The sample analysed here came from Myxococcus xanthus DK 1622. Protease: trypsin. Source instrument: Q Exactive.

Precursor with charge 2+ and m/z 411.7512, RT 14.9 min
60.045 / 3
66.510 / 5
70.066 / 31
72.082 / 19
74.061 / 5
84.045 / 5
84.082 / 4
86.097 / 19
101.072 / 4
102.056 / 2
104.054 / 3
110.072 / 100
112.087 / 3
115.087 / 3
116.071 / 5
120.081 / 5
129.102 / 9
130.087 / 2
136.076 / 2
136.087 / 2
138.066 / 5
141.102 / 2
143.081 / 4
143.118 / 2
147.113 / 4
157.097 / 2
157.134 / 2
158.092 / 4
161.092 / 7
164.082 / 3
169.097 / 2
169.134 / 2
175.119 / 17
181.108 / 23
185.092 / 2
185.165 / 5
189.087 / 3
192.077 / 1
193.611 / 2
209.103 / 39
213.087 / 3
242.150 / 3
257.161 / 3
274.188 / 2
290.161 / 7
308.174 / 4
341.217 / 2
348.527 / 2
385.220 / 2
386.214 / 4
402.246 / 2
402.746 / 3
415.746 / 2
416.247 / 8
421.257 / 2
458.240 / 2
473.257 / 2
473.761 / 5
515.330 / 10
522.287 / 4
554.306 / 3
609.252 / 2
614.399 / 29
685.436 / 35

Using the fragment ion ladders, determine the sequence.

For precursor m/z 411.7512 and charge 2+: neutral mass 821.488 Da.

Start at 19.018 (water plus a proton) and follow the y series from the C-terminus:
y1 175.119: +156.101 = R
y2 274.188: +99.069 = V
y3 402.246: +128.058 = Q
y4 515.330: +113.084 = L/I
y5 614.399: +99.069 = V
y6 685.436: +71.037 = A
Last y ion to whole peptide (MH+): 137.06 = H

Stepping through the b ions from the N-terminus, beginning from a proton (1.007):
b2 209.103: +208.096 = maybe A + H; order not shown
b3 308.174: +99.071 = V
b4 421.257: +113.083 = L/I
MH+ less water exceeds the last b ion by 383.23, corresponding to an unread stretch

Calculated mass 821.487 Da; matched peptide HAVLQVR. Telling L from I takes more than these masses.

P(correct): 99%
Interpreted peaks: 72.082: imm V, 84.045: imm Q-NH3, 86.097: imm L/I, 101.072: imm Q, 110.072: imm H, 112.087: imm R-NH3, 158.092: y1-NH3, 175.119: y1, 181.108: a2, 209.103: b2, 242.150: LQ internal, 257.161: y2-NH3, 274.188: y2, 290.161: b3-H2O, 308.174: b3, 341.217: VLQ internal, 385.220: y3-NH3, 402.246: y3, 402.746: precursor-H2O^2, 421.257: b4, 515.330: y4, 614.399: y5, 685.436: y6